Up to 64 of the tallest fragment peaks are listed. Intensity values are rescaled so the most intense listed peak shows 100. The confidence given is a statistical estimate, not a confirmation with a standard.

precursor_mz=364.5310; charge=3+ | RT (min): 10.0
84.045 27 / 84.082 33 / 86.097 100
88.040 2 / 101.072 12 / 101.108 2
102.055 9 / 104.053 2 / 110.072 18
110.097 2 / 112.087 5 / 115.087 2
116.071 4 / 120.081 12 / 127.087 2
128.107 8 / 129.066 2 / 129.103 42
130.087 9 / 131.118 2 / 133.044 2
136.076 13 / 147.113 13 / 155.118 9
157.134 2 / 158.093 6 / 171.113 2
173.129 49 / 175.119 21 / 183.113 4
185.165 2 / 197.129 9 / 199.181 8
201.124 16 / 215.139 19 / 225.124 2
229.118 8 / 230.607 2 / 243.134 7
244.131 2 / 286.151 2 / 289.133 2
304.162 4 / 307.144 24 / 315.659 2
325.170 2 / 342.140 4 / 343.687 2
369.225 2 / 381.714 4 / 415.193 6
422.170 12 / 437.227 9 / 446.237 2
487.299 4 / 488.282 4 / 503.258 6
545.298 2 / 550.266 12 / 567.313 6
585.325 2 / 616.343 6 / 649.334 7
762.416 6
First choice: TVELVKDC[Carbamidomethyl]K
Conf.: almost certain, 99%
Monoisotopic mass: 1090.5692 Da
Neutral mass: 1090.571 Da
Residues whose order the peaks leave open: T1-V2
Fragment annotation:
immonium L/I 86.097
a2 173.129
y1-H2O 129.103
immonium K-NH3 84.082
immonium E-H2O 84.045
y2 307.144
int EL-CO 215.139
b2 201.124
y1 147.113
y4 550.266
y3 422.170
y7-H2O++ 437.227
immonium E 102.055
y1-NH3 130.087
int VE 229.118
int EL 243.134
y5 649.334
y6 762.416
b2-H2O 183.113
y6++ 381.714
y2-H2O 289.133
immonium D 88.040
int EL-H2O 225.124
immonium K 101.108
y5++ 325.170
y7++ 446.237
int KD 244.131
immonium C(cam) 133.044

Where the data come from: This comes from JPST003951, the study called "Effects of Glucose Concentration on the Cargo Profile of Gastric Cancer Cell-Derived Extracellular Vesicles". Taxonomy: Mus musculus. Recorded for this sample: strain: GAN-KP gastric cancer cells; material: extracellular vesicles from conditioned medium. Digestion was done with trypsin. For these measurements the instrument was Q Exactive.